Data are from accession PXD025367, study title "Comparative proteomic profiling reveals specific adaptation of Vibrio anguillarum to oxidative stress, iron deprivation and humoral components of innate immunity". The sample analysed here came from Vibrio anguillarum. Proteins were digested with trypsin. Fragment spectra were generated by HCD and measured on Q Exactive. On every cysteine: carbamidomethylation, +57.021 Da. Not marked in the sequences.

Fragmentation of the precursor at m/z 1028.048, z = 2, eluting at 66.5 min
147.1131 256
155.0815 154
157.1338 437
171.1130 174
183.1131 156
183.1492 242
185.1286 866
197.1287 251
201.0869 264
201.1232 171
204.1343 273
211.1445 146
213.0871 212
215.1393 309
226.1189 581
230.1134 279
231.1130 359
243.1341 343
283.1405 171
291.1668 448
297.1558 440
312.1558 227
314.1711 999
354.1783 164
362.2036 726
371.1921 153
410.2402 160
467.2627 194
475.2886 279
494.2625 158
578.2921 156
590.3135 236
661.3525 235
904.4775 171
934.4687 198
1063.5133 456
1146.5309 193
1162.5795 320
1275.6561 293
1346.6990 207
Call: LAELGPQALVECIADIASGK
Estimated confidence: firm
Molecular formula: C89H151N23O30S; Matched intensity: 76%; Bonds covered: 14 of 19; Protein: Methionyl-tRNA formyltransferase (fmt, A0AAW4BF20); Location: 172-191; Organism: Vibrio anguillarum; Observed mass: 2054.081 Da; Residues whose order the peaks leave open: L1-A2, L4-Q7, C12-I13
Annotation:
147.1131 y1
204.1343 y2
291.1668 y3
362.2036 y4
475.2886 y5
590.3135 y6
661.3525 y7
934.4687 y9
1063.5133 y10
1162.5795 y11
1275.6561 y12
1346.6990 y13
185.1286 b2
314.1711 b3
157.1338 a2
155.0815 GP internal
171.1130 LG internal
201.0869 AE internal
215.1393 EL-28 internal
226.1189 PQ internal
243.1341 EL internal
283.1405 GPQ internal
297.1558 PQA internal
354.1783 GPQA internal
371.1921 AELG internal
410.2402 PQAL internal